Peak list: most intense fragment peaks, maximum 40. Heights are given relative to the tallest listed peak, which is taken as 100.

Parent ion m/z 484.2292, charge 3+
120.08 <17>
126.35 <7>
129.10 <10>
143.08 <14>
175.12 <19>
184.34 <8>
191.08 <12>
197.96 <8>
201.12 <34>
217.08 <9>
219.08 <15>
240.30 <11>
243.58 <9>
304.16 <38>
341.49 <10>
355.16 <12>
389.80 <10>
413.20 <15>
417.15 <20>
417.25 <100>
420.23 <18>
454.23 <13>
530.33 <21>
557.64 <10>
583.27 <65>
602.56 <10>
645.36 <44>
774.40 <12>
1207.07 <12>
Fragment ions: {"175.12": "y1 +R", "304.16": "y2 +E", "417.25": "y3 +L", "530.33": "y4 +L", "645.36": "y5 +D", "774.40": "y6 +E", "219.08": "b2 +SM", "417.15": "b4-18", "191.08": "a2", "201.12": "SI internal", "217.08": "ES internal"}
Ranked matches:
#1 SMESIEEDLLER, 99%
Formula: C59H99N15O25S
Monoisotopic mass: 1449.6657 Da
Explained intensity: 55%
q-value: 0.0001
Protein match: Thymidylate kinase (LOC113492125, A0A7E5VAC6)
Residues: 177-188
Precursor neutral mass: 1449.666 Da
Order not fixed by the main ion series: S1-M2, E3-E6

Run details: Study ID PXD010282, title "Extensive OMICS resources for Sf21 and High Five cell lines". The study's record names Spodoptera frugiperda and Trichoplusia ni. Enzyme: trypsin. Fragments with a clear isotope pattern were recalculated as singly charged ions.